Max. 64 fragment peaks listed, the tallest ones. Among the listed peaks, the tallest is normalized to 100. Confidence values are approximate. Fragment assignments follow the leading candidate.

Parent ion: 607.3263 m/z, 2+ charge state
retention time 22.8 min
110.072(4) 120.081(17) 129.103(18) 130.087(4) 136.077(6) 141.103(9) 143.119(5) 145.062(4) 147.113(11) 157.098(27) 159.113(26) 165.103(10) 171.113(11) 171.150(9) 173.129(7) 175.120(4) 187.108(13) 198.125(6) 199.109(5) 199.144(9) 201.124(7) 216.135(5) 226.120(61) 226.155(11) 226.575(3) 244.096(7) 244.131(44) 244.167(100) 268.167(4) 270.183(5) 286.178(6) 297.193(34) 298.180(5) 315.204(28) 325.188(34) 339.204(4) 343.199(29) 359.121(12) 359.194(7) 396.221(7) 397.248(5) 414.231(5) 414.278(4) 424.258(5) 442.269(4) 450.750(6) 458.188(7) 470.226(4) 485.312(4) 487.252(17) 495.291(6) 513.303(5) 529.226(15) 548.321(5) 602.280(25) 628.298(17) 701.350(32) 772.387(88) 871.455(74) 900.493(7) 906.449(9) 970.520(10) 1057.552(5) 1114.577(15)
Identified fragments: 147.113 = y1 +K, 244.167 = y2 +P, 359.194 = y3 +D, 487.252 = y4 +Q, 602.280 = y5 +D, 701.350 = y6 +V, 772.387 = y7 +A, 871.455 = y8 +V, 970.520 = y9 +V, 1057.552 = y10 +S, 1114.577 = y11 +G, 157.098 = b2 +VG, 244.131 = b3 +S, 343.199 = b4 +V, 442.269 = b5 +V, 513.303 = b6 +A, 130.087 = y1-17, 226.155 = y2-18, 470.226 = y4-17, 226.120 = b3-18, 325.188 = b4-18, 424.258 = b5-18, 495.291 = b6-18, 129.103 = a2, 216.135 = a3, 315.204 = a4, 485.312 = a6, 143.119 = VA-28 internal, 145.062 = GS internal, 159.113 = SV-28 internal, 171.113 = VA internal, 171.150 = VV-28 internal, 187.108 = SV internal, 199.144 = VV internal, 244.096 = DQ internal, 268.167 = SVV-18 internal, 270.183 = VVA internal, 286.178 = SVV internal, 359.121 = DQD internal, 458.188 = VDQD internal
Best hit: VGSVVAVDQDPK
Probability: 99%
Competing matches: none
Modifications: none
Chemical formula: C52H88N14O19
Calculated mass: 1212.6350 Da
Error: +2.5 ppm
Matched intensity: 80%
Bonds covered: 11 of 11
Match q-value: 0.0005
Termini: one end was not made by the enzyme

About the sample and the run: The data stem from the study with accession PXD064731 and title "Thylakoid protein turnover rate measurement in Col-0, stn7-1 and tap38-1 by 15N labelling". The sample is from Arabidopsis thaliana. Sample conditions: strain: Col-0; genotype: wild type; treatment: 15N metabolic labelling. Enzyme used for proteolysis: trypsin. Acquired on Orbitrap Exploris 240 with HCD.